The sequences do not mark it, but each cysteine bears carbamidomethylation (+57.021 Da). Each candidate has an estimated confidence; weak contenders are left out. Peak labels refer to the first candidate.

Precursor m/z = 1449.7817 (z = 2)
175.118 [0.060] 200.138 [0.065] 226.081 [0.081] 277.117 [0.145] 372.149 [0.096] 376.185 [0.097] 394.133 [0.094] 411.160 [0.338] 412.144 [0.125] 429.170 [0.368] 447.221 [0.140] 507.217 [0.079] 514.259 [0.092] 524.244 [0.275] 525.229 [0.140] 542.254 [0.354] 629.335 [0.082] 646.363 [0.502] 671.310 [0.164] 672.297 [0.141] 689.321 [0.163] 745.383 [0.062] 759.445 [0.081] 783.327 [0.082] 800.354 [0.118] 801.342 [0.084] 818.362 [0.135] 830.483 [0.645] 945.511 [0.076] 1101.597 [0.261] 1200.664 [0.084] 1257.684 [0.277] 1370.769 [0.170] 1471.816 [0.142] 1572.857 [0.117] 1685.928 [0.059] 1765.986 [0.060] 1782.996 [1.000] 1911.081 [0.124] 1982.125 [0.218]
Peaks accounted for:
| m/z | ion |
|---|---|
| 175.12 | y1 |
| 200.14 | int AK |
| 226.08 | b2-H2O |
| 277.12 | int FE |
| 372.15 | b3 |
| 376.19 | int FEV |
| 411.16 | b4-H2O |
| 412.14 | b4-NH3 |
| 429.17 | b4 |
| 447.22 | int GLFE |
| 514.26 | a5 |
| 524.24 | b5-H2O |
| 525.23 | b5-NH3 |
| 542.25 | b5 |
| 629.34 | y5-NH3 |
| 646.36 | y5 |
| 671.31 | b6-H2O |
| 672.30 | b6-NH3 |
| 689.32 | b6 |
| 759.45 | y6 |
| 800.35 | b7-H2O |
| 801.34 | b7-NH3 |
| 818.36 | b7 |
| 830.48 | y7 |
| 945.51 | y8 |
| 1101.60 | y10 |
| 1200.66 | y11 |
| 1257.68 | y12 |
| 1370.77 | y13 |
| 1471.82 | y14 |
| 1572.86 | y15 |
| 1765.99 | y17-NH3 |
| 1783.00 | y17 |
| 1911.08 | y18 |
| 1982.13 | y19 |
Top candidate: [Acetyl]-SNQGLFEVAKPLTTLGVGVDAIPNFIR
How sure: fairly high
Modified residues: acetylation on the N-terminus | Matched intensity: 95% | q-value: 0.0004 | Protein: Conserved protein/domain typically associated with flavoprotein oxygenase DIM6/NTAB family-like protein (Fjoh_1593, A5FJK1) | Location: 194-220 | Precursor neutral mass: 2897.549 Da | Stretches of unproven order: S1-Q3, P11-L12, G18-V19, P23-I26

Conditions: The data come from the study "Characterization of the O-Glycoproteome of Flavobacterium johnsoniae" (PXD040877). The sample was taken from Flavobacterium johnsoniae UW101. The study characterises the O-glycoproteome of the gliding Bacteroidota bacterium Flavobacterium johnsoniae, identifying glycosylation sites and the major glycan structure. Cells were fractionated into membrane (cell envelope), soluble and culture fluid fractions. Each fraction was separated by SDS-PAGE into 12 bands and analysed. Sample conditions: strain: UW101; material: soluble fraction; extract: SDS-PAGE gel bands, trypsin digest. Digest: trypsin. The instrument was Orbitrap Fusion Lumos.